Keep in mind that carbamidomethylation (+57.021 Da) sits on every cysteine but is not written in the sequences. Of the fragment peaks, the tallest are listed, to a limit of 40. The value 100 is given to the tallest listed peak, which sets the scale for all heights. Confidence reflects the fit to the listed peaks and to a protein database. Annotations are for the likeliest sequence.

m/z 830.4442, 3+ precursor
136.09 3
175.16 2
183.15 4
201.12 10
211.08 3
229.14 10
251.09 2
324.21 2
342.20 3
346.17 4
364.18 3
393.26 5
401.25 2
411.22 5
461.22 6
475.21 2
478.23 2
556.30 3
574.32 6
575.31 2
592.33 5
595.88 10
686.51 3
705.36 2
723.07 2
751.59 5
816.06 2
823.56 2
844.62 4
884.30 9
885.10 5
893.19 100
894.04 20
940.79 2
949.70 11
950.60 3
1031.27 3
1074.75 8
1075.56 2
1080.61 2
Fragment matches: 136.09 = imm(Y) | 175.16 = y1+ | 201.12 = a2+ or y3++ | 211.08 = b2-H2O+ | 229.14 = b2+ | 324.21 = b3-H2O+ | 342.20 = b3+ | 411.22 = b4-H2O+ | 574.32 = b5-H2O+ | 575.31 = b5-H2O+ M+1 | 592.33 = b5+ | 595.88 = y16+++ | 686.51 = y6+ | 723.07 = y12++ | 751.59 = y13++ | 816.06 = y14++ | 823.56 = y7+ | 844.62 = y15++ | 884.30 = y16-H2O++ or y16-NH3++ | 893.19 = y16++ | 949.70 = y17++ | 1031.27 = y18++ | 1074.75 = y19++ | 1080.61 = y9+
Rank 1: EVISYIPGEGHNLQEHSVVLIR
Assignment confidence: very strong
Mods: none
Formula: C111H177N31O34
Calculated monoisotopic mass: 2488.3074 Da
Intensity explained: 76%
Cleavages seen: 13 of 21
Precursor neutral mass: 2488.311 Da
Stretches of unproven order: E1-V2, H11-L13, Q14-E15, S17-I21

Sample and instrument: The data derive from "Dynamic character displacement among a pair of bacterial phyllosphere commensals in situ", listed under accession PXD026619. The study's record names Rhizobium sp. Leaf68 and Sphingomonas sp. Leaf257. Two leaf commensal bacteria, Sphingomonas Leaf257 and Rhizobium Leaf68, were recovered from Arabidopsis phyllosphere after mono- or co-colonization and their proteomes compared. Growth on agar served as a reference to in planta conditions. The aim was to test whether co-occurrence shifts proteome allocation. Digestion enzyme: trypsin. For these measurements the instrument was Orbitrap Fusion and fragmentation was done by HCD. Expect fragment mass errors of up to 0.5 m/z.